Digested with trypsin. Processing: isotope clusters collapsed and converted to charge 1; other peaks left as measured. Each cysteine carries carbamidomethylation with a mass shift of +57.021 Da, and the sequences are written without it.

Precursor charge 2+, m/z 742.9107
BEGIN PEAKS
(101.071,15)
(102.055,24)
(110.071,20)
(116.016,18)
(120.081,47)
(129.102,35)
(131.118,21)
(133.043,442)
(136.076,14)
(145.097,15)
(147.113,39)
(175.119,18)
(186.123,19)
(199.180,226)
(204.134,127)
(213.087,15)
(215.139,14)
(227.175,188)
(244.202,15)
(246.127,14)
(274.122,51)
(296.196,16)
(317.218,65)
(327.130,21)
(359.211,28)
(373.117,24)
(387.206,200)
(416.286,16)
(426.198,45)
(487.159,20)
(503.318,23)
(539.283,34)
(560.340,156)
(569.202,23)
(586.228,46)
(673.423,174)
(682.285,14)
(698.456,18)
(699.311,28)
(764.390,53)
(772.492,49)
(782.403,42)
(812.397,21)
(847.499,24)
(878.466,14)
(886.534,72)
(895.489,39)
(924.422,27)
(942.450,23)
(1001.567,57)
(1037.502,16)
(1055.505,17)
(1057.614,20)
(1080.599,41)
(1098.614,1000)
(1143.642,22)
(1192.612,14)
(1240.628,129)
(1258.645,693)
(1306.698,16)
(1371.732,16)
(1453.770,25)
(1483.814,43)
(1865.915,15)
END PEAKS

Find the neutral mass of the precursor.
1483.807 Da [(m/z − 1.00728) × 2].

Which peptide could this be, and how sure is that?
* ILCPDNVIGSVIGK - very high

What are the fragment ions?
y11: 1098.614
y12: 1258.645
immonium C(cam): 133.043
a2: 199.180
b3: 387.206
b2: 227.175
y7: 673.423
y6: 560.340
y12-H2O: 1240.628
y2: 204.134
y9: 886.534
y3: 317.218
y10: 1001.567
int(LC): 274.122
y8: 772.492
int(PDNV): 426.198
y11-H2O: 1080.599
y1: 147.113
y1-H2O: 129.102
int(PDNVI): 539.283
a3: 359.211
int(CPD): 373.117
y5: 503.318
int(PDN): 327.130
b7: 812.397
int(CPDN): 487.159
y2-H2O: 186.123
y4: 416.286
y13: 1371.732
int(PD): 213.087
int(LC-CO): 246.127

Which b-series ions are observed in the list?
b2, b3 and b7.

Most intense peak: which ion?
Identity of m/z 1098.614: y11 - the last 11 residues (PDNVIGSVIGK), charge 1+.

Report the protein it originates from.
KH domain-containing protein At4g18375 (LOC104232538, A0A1U7X319, Nicotiana sylvestris), residues 37 to 50 (not unique: other genes encoding it, 1).